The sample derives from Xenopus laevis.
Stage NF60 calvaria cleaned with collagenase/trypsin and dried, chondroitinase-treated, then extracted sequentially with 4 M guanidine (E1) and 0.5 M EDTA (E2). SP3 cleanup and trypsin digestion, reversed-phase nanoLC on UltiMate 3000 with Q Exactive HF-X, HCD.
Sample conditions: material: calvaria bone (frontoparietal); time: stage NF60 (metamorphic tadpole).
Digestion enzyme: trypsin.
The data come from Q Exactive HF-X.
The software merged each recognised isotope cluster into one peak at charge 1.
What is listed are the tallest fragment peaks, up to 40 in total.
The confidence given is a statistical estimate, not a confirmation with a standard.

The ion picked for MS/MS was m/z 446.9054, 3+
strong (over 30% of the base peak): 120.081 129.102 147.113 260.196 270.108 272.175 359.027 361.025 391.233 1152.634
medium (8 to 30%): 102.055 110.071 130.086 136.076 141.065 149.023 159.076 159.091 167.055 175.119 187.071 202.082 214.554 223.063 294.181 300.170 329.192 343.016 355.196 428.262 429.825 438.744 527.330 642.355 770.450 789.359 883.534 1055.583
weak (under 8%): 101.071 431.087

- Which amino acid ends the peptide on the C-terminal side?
  It is arginine (R).

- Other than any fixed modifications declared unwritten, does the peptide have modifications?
  No.

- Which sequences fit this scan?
  GEPGDIKDVVGPR (confidence 99%)

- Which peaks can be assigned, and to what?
  immonium E = 102.06 | a(2) = 159.08 | y(1) = 175.12 | b(2) = 187.07 | int(PGD) = 270.11 | y(2) = 272.18 | y(3) = 329.19 | y(4) = 428.26 | y(5) = 527.33 | y(6) = 642.36 | y(7) = 770.45 | y(8) = 883.53 | y(10) = 1055.58 | y(11) = 1152.63

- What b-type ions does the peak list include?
  b2.